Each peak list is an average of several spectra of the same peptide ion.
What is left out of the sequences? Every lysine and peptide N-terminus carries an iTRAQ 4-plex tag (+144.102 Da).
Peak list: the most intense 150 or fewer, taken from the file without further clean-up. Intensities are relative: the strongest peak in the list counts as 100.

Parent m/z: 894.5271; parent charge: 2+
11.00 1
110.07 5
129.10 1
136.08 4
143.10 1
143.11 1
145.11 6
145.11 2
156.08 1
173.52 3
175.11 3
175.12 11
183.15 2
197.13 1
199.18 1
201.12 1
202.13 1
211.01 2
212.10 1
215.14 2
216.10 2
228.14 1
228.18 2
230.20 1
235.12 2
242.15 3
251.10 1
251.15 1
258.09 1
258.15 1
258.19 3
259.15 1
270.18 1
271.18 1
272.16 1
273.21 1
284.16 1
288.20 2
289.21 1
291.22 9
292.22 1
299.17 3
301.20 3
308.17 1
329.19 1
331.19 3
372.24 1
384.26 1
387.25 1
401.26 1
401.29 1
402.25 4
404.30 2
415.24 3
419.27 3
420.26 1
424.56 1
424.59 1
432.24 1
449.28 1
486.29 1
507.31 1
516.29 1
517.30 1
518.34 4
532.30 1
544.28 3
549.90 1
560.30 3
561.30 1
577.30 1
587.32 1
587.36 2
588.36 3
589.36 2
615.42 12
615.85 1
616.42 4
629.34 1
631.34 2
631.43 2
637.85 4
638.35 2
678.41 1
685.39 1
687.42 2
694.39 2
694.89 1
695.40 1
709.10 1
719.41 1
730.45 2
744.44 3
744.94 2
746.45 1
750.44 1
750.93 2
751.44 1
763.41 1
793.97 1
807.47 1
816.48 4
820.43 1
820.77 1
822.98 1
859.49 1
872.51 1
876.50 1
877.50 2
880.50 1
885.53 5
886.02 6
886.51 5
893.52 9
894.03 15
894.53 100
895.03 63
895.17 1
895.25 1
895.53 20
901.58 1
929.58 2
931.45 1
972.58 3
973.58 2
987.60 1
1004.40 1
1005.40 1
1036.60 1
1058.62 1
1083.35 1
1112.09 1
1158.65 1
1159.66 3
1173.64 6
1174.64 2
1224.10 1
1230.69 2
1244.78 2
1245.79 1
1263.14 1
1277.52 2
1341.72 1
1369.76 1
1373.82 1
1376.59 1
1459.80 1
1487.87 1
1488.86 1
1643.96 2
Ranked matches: {"GVNEKIEDTILIR": "99%"}
Monoisotopic mass: 1787.0396 Da; Intensity explained: 66%; Bonds covered: 12 of 12; Residues the ladder does not order: none
Peak annotations: 894.53 is parent++, 895.03 is parent++ isotope, 895.53 is parent++ 2nd isotope, 615.42 is y5, 175.12 is y1, 145.11 is intact tag, 886.02 is parent-H2O++ isotope, 1173.64 is b8, 885.53 is parent-H2O++, 886.51 is parent-H2O++ 2nd isotope, 637.85 is b9++, 816.48 is b5, 616.42 is y5 isotope, 402.25 is internal EK, 972.58 is y8, 301.20 is b2, 544.28 is b4, 415.24 is b3, 744.44 is y11++, 750.93 is b11++, 638.35 is b9++ isotope, 730.45 is y6, 1244.78 is y9, 929.58 is b6, 1174.64 is b8 isotope, 694.39 is b10++, 973.58 is y8 isotope, 687.42 is y10++, 744.94 is y11++ isotope, 288.20 is y2, 215.14 is internal TI, 587.32 is b8++, 1058.62 is b7, 694.89 is b10++ isotope, 271.18 is y2-NH3, 685.39 is b10-H2O++, 751.44 is b11++ isotope, 1245.79 is y9 isotope, 629.34 is b9-NH3++, 384.26 is y3-NH3, 401.29 is y3, 859.49 is y7, 1373.82 is y10, 678.41 is y10-H2O++, 1487.87 is y11, 516.29 is a4, 695.40 is b10++ 2nd isotope, 202.13 is b1, 273.21 is a2, 197.13 is internal TI-H2O, 807.47 is b12++, 901.58 is a6, 1488.86 is y11 isotope, 387.25 is a3, 1369.76 is b10-H2O, 793.97 is y12++

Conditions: Species of origin: Plasmodium falciparum. Fragmentation technique: HCD.